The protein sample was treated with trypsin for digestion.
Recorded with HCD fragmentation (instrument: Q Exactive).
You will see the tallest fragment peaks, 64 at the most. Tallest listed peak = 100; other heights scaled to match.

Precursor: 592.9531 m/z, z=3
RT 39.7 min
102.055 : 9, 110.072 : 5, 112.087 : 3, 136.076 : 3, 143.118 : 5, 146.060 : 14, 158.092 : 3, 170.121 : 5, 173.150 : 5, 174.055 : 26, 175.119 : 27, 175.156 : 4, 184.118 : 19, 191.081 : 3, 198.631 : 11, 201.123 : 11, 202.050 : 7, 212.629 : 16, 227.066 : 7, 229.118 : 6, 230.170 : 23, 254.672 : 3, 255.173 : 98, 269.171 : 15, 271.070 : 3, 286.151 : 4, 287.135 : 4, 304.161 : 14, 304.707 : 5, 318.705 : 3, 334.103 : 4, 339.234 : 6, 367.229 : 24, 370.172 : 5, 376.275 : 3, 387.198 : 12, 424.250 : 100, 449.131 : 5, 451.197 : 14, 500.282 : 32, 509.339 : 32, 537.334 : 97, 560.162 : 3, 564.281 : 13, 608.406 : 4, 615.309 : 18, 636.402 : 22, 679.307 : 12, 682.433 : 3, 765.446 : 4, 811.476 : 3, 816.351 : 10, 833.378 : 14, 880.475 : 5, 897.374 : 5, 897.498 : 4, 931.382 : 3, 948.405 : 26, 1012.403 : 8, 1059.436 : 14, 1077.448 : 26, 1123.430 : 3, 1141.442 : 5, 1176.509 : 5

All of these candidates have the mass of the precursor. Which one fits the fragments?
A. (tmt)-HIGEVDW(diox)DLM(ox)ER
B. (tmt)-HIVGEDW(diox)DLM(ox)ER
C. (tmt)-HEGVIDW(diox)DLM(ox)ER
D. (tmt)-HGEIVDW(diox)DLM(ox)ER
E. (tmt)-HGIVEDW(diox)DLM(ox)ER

E
In terms of matched b and y ions, the counts are 13 for A, 14 for B, 11 for C, 13 for D and 18 for E.

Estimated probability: 90%
Marked peaks:
102.055,immonium E
110.072,immonium H
112.087,immonium R-NH3
158.092,y1-NH3
175.119,y1
184.118,b1++
201.123,internal-VE-CO
212.629,b2++
229.118,internal-VE
230.170,cleaved tag
269.171,b3++
286.151,y2-H2O
287.135,y2-NH3
304.161,y2
318.705,b4++
334.103,internal-DW(diox)
339.234,a1
367.229,b1
387.198,y3-CH4SO
424.250,b2
449.131,internal-DW(diox)D
451.197,y3
500.282,y4-CH4SO
509.339,a3
537.334,b3
564.281,y4
608.406,a4
615.309,y5-CH4SO
636.402,b4
679.307,y5
765.446,b5
833.378,y6-CH4SO
880.475,b6
897.374,y6
948.405,y7-CH4SO
1012.403,y7
1077.448,y8-CH4SO
1123.430,y8-H2O
1141.442,y8
1176.509,y9-CH4SO